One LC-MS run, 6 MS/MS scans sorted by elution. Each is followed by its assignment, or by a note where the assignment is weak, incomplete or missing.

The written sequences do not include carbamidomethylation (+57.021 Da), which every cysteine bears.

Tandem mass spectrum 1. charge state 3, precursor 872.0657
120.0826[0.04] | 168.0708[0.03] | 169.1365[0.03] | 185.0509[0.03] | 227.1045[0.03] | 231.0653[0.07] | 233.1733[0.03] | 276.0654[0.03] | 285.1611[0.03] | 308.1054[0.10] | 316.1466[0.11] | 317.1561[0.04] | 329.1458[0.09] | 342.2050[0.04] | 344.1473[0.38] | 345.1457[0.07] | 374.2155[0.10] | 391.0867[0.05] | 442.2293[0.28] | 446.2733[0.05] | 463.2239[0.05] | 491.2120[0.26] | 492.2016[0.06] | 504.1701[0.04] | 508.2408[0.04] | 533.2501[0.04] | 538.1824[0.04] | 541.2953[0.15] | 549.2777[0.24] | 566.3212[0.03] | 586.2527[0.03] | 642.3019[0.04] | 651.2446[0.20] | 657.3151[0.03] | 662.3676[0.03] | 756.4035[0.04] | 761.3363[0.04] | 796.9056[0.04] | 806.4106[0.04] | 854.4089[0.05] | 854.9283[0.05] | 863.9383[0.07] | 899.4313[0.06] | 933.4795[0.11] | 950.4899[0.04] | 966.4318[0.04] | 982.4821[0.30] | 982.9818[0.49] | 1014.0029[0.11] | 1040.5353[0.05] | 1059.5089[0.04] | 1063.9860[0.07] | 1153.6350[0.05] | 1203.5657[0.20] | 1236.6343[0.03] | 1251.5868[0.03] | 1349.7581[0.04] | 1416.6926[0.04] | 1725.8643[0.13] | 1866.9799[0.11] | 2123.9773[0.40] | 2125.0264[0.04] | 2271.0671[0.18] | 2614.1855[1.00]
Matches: {"DDLFCPVQGAIM[Oxidation]ITAS[Phospho]HLPYNR": "good"}
Explained peaks:
120.0826[0.04] = imm(F) | 168.0708[0.03] = none | 169.1365[0.03] = none | 185.0509[0.03] = none | 227.1045[0.03] = none | 231.0653[0.07] = b2 | 233.1733[0.03] = none | 276.0654[0.03] = none | 285.1611[0.03] = none | 308.1054[0.10] = none | 316.1466[0.11] = a3 | 317.1561[0.04] = none | 329.1458[0.09] = none | 342.2050[0.04] = none | 344.1473[0.38] = b3 | 345.1457[0.07] = none | 374.2155[0.10] = int. IM[Oxidation]I | 391.0867[0.05] = none | 442.2293[0.28] = none | 446.2733[0.05] = none | 463.2239[0.05] = a4 | 491.2120[0.26] = b4 | 492.2016[0.06] = none | 504.1701[0.04] = none | 508.2408[0.04] = none | 533.2501[0.04] = none | 538.1824[0.04] = none | 541.2953[0.15] = none | 549.2777[0.24] = y4 | 566.3212[0.03] = none | 586.2527[0.03] = none | 642.3019[0.04] = none | 651.2446[0.20] = b5 | 657.3151[0.03] = none | 662.3676[0.03] = y5 | 756.4035[0.04] = none | 761.3363[0.04] = none | 796.9056[0.04] = none | 806.4106[0.04] = none | 854.4089[0.05] = none | 854.9283[0.05] = none | 863.9383[0.07] = none | 899.4313[0.06] = none | 933.4795[0.11] = y17-98(2+) | 950.4899[0.04] = none | 966.4318[0.04] = y7 | 982.4821[0.30] = y17(2+) | 982.9818[0.49] = y17(2+) M+1 | 1014.0029[0.11] = none | 1040.5353[0.05] = y9-98 | 1059.5089[0.04] = none | 1063.9860[0.07] = none | 1153.6350[0.05] = y10-98 | 1203.5657[0.20] = none | 1236.6343[0.03] = none | 1251.5868[0.03] = y10 | 1349.7581[0.04] = none | 1416.6926[0.04] = none | 1725.8643[0.13] = none | 1866.9799[0.11] = none | 2123.9773[0.40] = y18 | 2125.0264[0.04] = none | 2271.0671[0.18] = y19 | 2614.1855[1.00] = prec

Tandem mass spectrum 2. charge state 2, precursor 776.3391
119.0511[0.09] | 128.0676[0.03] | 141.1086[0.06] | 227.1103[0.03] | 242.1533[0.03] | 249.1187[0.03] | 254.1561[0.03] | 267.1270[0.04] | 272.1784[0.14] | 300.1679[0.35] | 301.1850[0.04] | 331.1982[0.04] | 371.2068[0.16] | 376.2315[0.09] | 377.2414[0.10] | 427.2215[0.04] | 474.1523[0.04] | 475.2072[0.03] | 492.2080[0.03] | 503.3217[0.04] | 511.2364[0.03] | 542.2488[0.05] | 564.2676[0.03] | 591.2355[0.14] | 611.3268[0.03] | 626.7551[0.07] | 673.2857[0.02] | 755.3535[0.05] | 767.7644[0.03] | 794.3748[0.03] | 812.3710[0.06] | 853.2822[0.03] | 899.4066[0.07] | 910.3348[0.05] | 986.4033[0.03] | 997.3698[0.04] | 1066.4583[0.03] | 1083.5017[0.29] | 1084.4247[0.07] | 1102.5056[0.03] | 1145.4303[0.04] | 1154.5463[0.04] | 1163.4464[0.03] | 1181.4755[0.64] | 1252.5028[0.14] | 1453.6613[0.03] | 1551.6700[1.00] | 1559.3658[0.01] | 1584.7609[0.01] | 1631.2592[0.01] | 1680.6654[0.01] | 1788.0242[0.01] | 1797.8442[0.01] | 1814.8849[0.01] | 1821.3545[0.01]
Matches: {"LWAPSSGPEES[Phospho]PSK": "good"}
Explained peaks:
119.0511[0.09] = none | 128.0676[0.03] = none | 141.1086[0.06] = none | 227.1103[0.03] = none | 242.1533[0.03] = none | 249.1187[0.03] = none | 254.1561[0.03] = none | 267.1270[0.04] = none | 272.1784[0.14] = a2 | 300.1679[0.35] = b2 | 301.1850[0.04] = none | 331.1982[0.04] = y3 | 371.2068[0.16] = b3 | 376.2315[0.09] = none | 377.2414[0.10] = none | 427.2215[0.04] = none | 474.1523[0.04] = none | 475.2072[0.03] = none | 492.2080[0.03] = none | 503.3217[0.04] = none | 511.2364[0.03] = none | 542.2488[0.05] = y11-98(2+) | 564.2676[0.03] = none | 591.2355[0.14] = y11(2+) | 611.3268[0.03] = none | 626.7551[0.07] = y12(2+) | 673.2857[0.02] = none | 755.3535[0.05] = y7-98 | 767.7644[0.03] = none | 794.3748[0.03] = none | 812.3710[0.06] = y8-98 | 853.2822[0.03] = none | 899.4066[0.07] = y9-98 | 910.3348[0.05] = y8 | 986.4033[0.03] = none | 997.3698[0.04] = y9 | 1066.4583[0.03] = none | 1083.5017[0.29] = y11-98 | 1084.4247[0.07] = y10 | 1102.5056[0.03] = none | 1145.4303[0.04] = none | 1154.5463[0.04] = y12-98 | 1163.4464[0.03] = y11-18 | 1181.4755[0.64] = y11 | 1252.5028[0.14] = y12 | 1453.6613[0.03] = none | 1551.6700[1.00] = prec | 1559.3658[0.01] = none | 1584.7609[0.01] = none | 1631.2592[0.01] = none | 1680.6654[0.01] = none | 1788.0242[0.01] = none | 1797.8442[0.01] = none | 1814.8849[0.01] = none | 1821.3545[0.01] = none

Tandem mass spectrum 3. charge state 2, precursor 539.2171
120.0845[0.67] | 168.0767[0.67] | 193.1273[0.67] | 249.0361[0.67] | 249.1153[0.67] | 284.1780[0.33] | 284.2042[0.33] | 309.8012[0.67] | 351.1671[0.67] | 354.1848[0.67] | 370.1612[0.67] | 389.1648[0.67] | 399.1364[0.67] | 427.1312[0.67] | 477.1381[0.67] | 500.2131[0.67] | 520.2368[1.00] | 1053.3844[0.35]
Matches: none found

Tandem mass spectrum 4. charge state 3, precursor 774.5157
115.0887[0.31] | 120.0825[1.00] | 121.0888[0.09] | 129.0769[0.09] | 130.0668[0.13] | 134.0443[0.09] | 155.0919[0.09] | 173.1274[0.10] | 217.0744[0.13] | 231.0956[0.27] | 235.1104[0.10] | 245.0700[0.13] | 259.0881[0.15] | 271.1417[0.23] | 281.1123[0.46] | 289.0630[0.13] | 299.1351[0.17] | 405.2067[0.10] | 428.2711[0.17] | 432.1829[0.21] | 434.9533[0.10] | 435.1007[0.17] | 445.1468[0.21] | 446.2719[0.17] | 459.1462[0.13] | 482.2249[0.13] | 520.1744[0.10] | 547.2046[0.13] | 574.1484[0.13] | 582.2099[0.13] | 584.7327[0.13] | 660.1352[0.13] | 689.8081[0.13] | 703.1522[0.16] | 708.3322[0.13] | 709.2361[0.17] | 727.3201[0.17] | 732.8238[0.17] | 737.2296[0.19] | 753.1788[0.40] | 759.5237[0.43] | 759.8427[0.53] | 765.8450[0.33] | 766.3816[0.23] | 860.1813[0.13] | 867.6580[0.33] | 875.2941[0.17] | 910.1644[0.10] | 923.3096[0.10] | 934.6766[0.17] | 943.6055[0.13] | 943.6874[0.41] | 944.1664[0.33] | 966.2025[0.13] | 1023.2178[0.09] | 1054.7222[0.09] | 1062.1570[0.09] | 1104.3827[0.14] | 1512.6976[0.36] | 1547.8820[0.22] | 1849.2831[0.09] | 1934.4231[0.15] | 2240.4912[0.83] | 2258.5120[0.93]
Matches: none found

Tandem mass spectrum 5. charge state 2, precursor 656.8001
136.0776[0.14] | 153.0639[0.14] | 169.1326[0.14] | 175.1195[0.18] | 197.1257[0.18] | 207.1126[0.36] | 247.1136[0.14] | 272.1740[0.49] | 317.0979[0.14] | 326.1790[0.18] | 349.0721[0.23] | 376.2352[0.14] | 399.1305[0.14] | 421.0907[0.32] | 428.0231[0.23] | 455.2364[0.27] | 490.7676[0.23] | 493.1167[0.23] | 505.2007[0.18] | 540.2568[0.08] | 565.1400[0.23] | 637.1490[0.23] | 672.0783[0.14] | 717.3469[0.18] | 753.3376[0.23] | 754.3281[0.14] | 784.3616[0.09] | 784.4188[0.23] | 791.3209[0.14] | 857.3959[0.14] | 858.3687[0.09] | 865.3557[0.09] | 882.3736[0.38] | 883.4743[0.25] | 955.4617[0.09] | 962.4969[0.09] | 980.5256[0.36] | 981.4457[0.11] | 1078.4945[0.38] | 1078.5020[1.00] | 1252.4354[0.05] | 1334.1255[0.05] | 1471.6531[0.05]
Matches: {"SFPVESINS[Phospho]PR": "firm"}
Explained peaks:
136.0776[0.14] = none | 153.0639[0.14] = none | 169.1326[0.14] = none | 175.1195[0.18] = y1 | 197.1257[0.18] = none | 207.1126[0.36] = a2 | 247.1136[0.14] = none | 272.1740[0.49] = y2 | 317.0979[0.14] = none | 326.1790[0.18] = none | 349.0721[0.23] = none | 376.2352[0.14] = none | 399.1305[0.14] = none | 421.0907[0.32] = none | 428.0231[0.23] = none | 455.2364[0.27] = y4-98 | 490.7676[0.23] = y9-98(2+) | 493.1167[0.23] = none | 505.2007[0.18] = none | 540.2568[0.08] = none | 565.1400[0.23] = none | 637.1490[0.23] = none | 672.0783[0.14] = none | 717.3469[0.18] = none | 753.3376[0.23] = y6 | 754.3281[0.14] = none | 784.3616[0.09] = none | 784.4188[0.23] = none | 791.3209[0.14] = none | 857.3959[0.14] = b8-17 | 858.3687[0.09] = none | 865.3557[0.09] = y7-17 | 882.3736[0.38] = y7 | 883.4743[0.25] = y8-98 | 955.4617[0.09] = none | 962.4969[0.09] = none | 980.5256[0.36] = y9-98 | 981.4457[0.11] = y8 | 1078.4945[0.38] = y9 | 1078.5020[1.00] = none | 1252.4354[0.05] = none | 1334.1255[0.05] = none | 1471.6531[0.05] = none

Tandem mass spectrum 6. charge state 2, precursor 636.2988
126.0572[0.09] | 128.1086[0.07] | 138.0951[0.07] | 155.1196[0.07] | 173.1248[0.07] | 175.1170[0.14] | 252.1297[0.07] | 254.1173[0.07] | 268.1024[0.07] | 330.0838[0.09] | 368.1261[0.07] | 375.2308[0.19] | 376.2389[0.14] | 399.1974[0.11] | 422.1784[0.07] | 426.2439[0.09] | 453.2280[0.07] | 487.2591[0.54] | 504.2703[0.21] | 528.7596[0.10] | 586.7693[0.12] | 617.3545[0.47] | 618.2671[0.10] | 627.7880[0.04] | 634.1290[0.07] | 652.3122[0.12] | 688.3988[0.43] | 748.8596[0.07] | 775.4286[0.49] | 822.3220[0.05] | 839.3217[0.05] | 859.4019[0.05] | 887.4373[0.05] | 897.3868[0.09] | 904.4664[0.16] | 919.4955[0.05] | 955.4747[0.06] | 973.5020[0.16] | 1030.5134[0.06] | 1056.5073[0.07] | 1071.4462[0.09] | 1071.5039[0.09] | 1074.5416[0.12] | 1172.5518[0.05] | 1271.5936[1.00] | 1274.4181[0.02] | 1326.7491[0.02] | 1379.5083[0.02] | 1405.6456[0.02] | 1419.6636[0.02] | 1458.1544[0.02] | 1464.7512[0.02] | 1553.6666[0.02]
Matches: {"VTS[Phospho]ESALESLR": "good", "VT[Phospho]SESALESLR": "speculative"}
The fragments leave the site open.
Explained peaks for the first candidate:
126.0572[0.09] = none | 128.1086[0.07] = none | 138.0951[0.07] = none | 155.1196[0.07] = none | 173.1248[0.07] = a2 | 175.1170[0.14] = y1 | 252.1297[0.07] = none | 254.1173[0.07] = none | 268.1024[0.07] = none | 330.0838[0.09] = none | 368.1261[0.07] = b3 | 375.2308[0.19] = y3 | 376.2389[0.14] = none | 399.1974[0.11] = none | 422.1784[0.07] = none | 426.2439[0.09] = none | 453.2280[0.07] = none | 487.2591[0.54] = y4-17 | 504.2703[0.21] = y4 | 528.7596[0.10] = none | 586.7693[0.12] = y10(2+) | 617.3545[0.47] = y5 | 618.2671[0.10] = none | 627.7880[0.04] = prec-17(2+) | 634.1290[0.07] = none | 652.3122[0.12] = none | 688.3988[0.43] = y6 | 748.8596[0.07] = none | 775.4286[0.49] = y7 | 822.3220[0.05] = none | 839.3217[0.05] = none | 859.4019[0.05] = none | 887.4373[0.05] = y8-17 | 897.3868[0.09] = none | 904.4664[0.16] = y8 | 919.4955[0.05] = none | 955.4747[0.06] = none | 973.5020[0.16] = y9-98 | 1030.5134[0.06] = none | 1056.5073[0.07] = none | 1071.4462[0.09] = y9 | 1071.5039[0.09] = none | 1074.5416[0.12] = y10-98 | 1172.5518[0.05] = none | 1271.5936[1.00] = none | 1274.4181[0.02] = none | 1326.7491[0.02] = none | 1379.5083[0.02] = none | 1405.6456[0.02] = none | 1419.6636[0.02] = none | 1458.1544[0.02] = none | 1464.7512[0.02] = none | 1553.6666[0.02] = none

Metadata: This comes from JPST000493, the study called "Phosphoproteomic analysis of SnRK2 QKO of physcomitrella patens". The study looks for phosphoproteins that act downstream of SnRK2 protein kinases in abscisic acid (ABA) signalling in the moss Physcomitrella patens. Phosphoproteomes of a SnRK2 quadruple knockout mutant were measured by label-free LC-MS/MS, presumably alongside wild type. Conditions of this sample: organism: Physcomitrella patens. Digest: trypsin. Instrument for these spectra: TripleTOF 5600.